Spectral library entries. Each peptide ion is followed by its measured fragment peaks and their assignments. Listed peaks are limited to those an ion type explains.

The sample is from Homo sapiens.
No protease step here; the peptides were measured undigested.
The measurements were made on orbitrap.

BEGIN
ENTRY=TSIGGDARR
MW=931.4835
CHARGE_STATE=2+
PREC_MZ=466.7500
# m/z	Abundance %	annotation
74.061	2	a1+
86.097	11	imm(L/I)
112.088	2	imm(R-NH3)
161.092	3	a2+
175.120	6	y1+
189.087	4	b2+
284.161	2	b3-H2O+
402.259	3	y3+
613.319	2	y6-H2O+
614.302	8	y6-NH3+
631.323	6	y6+
727.386	4	y7-NH3+
744.421	10	y7+
758.376	1	b8+
831.444	8	y8+
932.493	100	p+
END
Conf.: 0.99

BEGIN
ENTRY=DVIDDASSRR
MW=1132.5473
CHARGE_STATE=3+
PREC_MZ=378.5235
# m/z	Abundance %	annotation
86.097	22	imm(L/I)
88.040	2	a1+
112.087	3	imm(R-NH3)
159.077	2	internal AS
175.119	7	y1+
187.108	61	a2+
201.124	3	internal ID-CO
215.103	8	b2+
229.119	2	internal ID
253.145	1	y4++
337.664	1	y6-NH3++
344.145	2	internal IDD
395.180	1	y7-NH3++
401.226	2	y3-NH3+
488.257	4	y4-NH3+
505.288	1	y4+
558.311	2	y5-H2O+
559.295	2	y5-NH3+
576.320	35	y5+
674.324	4	y6-NH3+
691.349	41	y6+
789.353	6	y7-NH3+
806.377	38	y7+
901.446	5	y8-H2O+
919.461	100	y8+
END
Conf.: 0.99

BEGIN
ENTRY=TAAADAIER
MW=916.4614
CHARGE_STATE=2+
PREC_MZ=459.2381
# m/z	Abundance %	annotation
74.061	34	a1+
84.045	15	imm(E-H2O)
86.097	78	imm(L/I)
102.055	12	imm(E)
145.098	87	a2+
173.092	76	b2+
175.119	34	y1+
244.130	16	b3+
488.284	39	y4+
603.315	73	y5+
674.347	50	y6+
745.384	100	y7+
END
Conf.: 0.99

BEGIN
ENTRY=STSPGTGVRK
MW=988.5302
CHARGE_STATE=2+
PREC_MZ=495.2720
# m/z	Abundance %	annotation
70.065	5	imm(P)
84.082	1	imm(K-NH3)
129.103	2	y1-H2O+
155.082	1	internal PG
157.097	3	internal GV
161.092	7	a2+
171.077	15	b2-H2O+
185.092	3	internal SP
189.087	6	b2+
258.109	16	b3-H2O+
459.306	5	y4+
542.340	2	y5-H2O+
560.352	6	y5+
617.373	16	y6+
696.415	11	y7-H2O+
697.403	2	y7-NH3+
714.426	100	y7+
783.455	13	y8-H2O+
801.462	50	y8+
902.506	2	y9+
END
Conf.: 0.99